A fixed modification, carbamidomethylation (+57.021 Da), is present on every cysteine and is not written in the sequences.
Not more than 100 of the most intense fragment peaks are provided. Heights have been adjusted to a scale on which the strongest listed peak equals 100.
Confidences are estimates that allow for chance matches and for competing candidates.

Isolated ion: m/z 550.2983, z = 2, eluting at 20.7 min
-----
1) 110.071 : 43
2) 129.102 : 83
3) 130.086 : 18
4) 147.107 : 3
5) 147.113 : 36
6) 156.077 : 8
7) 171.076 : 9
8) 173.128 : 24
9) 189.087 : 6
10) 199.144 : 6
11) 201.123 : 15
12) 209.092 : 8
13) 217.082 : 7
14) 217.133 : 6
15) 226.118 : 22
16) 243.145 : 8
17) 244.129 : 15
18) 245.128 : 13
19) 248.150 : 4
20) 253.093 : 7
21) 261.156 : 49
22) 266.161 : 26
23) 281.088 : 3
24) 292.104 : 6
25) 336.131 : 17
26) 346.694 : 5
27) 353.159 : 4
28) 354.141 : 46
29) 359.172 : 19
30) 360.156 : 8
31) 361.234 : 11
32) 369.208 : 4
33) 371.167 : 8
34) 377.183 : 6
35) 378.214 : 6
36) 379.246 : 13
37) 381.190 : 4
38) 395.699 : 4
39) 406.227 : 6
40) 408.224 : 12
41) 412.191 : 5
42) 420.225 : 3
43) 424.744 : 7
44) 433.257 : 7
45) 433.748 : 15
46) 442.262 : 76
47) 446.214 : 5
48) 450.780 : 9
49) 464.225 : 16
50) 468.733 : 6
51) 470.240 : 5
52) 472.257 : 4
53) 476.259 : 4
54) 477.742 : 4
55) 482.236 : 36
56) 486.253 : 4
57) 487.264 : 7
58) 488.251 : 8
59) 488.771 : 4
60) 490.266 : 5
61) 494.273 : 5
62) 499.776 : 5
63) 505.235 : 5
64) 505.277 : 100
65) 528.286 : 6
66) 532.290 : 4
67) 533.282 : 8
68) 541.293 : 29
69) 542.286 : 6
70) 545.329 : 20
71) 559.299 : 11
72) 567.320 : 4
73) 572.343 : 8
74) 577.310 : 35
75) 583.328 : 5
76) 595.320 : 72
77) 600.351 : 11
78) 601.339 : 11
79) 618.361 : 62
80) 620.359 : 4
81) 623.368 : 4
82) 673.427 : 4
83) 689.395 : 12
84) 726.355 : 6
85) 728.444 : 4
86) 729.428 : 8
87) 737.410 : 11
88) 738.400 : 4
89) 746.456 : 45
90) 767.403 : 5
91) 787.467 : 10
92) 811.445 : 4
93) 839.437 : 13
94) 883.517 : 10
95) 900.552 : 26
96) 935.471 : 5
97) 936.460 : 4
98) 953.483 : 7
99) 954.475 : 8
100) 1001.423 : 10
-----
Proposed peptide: TDHKLPFNK - 0.99
Chemical formula: C50H78N14O14; Theoretical neutral mass: 1098.5822 Da; Precursor mass error: -0.1 ppm; Matched intensity: 71%; Backbone bonds with an ion: 8 of 8; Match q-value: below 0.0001; Protein match: Tetratricopeptide TPR_2 repeat protein (Fjoh_0848, A5FLN2); Taxon: Flavobacterium johnsoniae; Neutral mass: 1098.582 Da; Residues the ladder does not order: none
Labelled peaks:
* 505.277 = y4
* 129.102 = y1-H2O
* 442.262 = y7++
* 595.320 = b5
* 618.361 = y5
* 261.156 = y2
* 354.141 = b3
* 746.456 = y6
* 110.071 = H immonium
* 482.236 = b4
* 147.113 = y1
* 577.310 = b5-H2O
* 541.293 = precursor-H2O++
* 266.161 = internal-HK
* 359.172 = internal-PFN
* 130.086 = y1-NH3
* 336.131 = b3-H2O
* 464.225 = b4-H2O
* 433.748 = y7-NH3++
* 244.129 = y2-NH3
* 245.128 = internal-PF
* 379.246 = internal-HKL
* 839.437 = b7
* 408.224 = y3
* 601.339 = y5-NH3
* 883.517 = y7
* 488.251 = y4-NH3
* 729.428 = y6-NH3
* 243.145 = y2-H2O
* 487.264 = y4-H2O
* 253.093 = internal-DH
* 217.082 = b2
* 953.483 = b8
* 468.733 = b8-NH3++
* 217.133 = internal-PF-CO
* 189.087 = a2
* 499.776 = y8++
* 346.694 = b6++
* 494.273 = internal-DHKL
* 935.471 = b8-H2O
* 472.257 = internal-LPFN
* 811.445 = a7
* 381.190 = internal-DHK
* 936.460 = b8-NH3
* 420.225 = b7++
Likely co-fragmented peptide: TVLNKPITSK, 2+, precursor 550.84. Ions: b2 201.123, y5 545.329, y6 673.427, y7 787.467, y8 900.552

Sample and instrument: Taxon: Flavobacterium johnsoniae UW101. Sample conditions: strain: UW101; extract: SDS-PAGE gel bands, trypsin digest. The proteins had been digested by trypsin. For these measurements the instrument was Orbitrap Fusion Lumos.